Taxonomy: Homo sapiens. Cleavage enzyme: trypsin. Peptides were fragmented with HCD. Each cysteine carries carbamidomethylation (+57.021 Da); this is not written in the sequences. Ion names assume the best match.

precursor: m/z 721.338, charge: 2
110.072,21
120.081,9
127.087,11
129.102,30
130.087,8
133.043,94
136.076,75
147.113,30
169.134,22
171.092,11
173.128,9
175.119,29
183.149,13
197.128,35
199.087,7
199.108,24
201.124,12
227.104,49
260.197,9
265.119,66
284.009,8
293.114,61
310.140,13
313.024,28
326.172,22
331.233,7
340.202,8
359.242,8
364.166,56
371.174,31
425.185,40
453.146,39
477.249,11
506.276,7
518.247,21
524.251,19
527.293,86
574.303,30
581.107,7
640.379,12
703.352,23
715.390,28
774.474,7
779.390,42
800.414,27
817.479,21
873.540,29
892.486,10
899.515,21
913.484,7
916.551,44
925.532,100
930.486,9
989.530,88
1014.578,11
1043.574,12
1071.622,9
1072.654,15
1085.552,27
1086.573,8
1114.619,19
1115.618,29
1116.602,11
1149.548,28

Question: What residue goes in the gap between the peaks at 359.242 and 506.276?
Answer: The gap amounts to 147.034; the matching residue is methionine (M) with oxidation at residue mass 147.035.

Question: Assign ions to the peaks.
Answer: y1 +R at 175.119; y3 +AL at 359.242; y4 +M[Oxidation] at 506.276; y6 +CL at 779.390; y7 +I at 892.486; y8 +P at 989.530; y9 +C at 1149.548; b2 +YE at 293.114; b3 +C at 453.146; y6-CH4SO at 715.390; y8-CH4SO at 925.532; a2 at 265.119; internal-CPI at 371.174; immonium C(cam) at 133.043; immonium Y at 136.076

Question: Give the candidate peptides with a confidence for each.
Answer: YECPICLM[Oxidation]ALR (99%)